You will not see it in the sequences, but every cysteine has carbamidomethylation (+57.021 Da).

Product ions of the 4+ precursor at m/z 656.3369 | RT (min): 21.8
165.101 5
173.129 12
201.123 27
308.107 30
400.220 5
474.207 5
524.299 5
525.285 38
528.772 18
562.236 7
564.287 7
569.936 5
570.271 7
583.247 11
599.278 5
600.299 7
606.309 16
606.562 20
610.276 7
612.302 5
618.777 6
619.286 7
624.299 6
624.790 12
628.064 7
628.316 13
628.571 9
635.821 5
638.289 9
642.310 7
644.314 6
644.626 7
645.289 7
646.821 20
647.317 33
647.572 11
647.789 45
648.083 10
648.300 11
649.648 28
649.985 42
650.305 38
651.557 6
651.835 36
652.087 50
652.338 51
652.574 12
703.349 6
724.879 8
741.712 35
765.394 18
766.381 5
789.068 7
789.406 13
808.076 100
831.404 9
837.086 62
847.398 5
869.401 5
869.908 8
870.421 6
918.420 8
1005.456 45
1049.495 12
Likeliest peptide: LSGAAPAHSAADPWEKEHHRLSVR [90%]
Modified residues: none
Formula: C114H176N38O34
Mass error: -1.0 ppm
Residues whose order the peaks leave open: P6-D12, P13-R24
Explained peaks: 808.076: y22+++ | 837.086: y23+++ | 652.338: p-NH3++++ isotope | 652.087: p-NH3++++ | 525.285: y12+++ | 651.835: p-H2O++++ | 741.712: y19+++ | 201.123: b2+ | 606.562: y22++++ isotope | 765.394: y20+++ | 606.309: y22++++ | 789.406: y21+++ isotope | 628.316: y23++++ isotope | 173.129: a2+ | 1049.495: b12+ | 628.571: y23++++ 2nd isotope | 789.068: y21+++ | 628.064: y23++++ | 400.220: b5+

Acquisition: The sample: run type: standard. Fragmentation mode: HCD. The sample consists of synthetic peptides.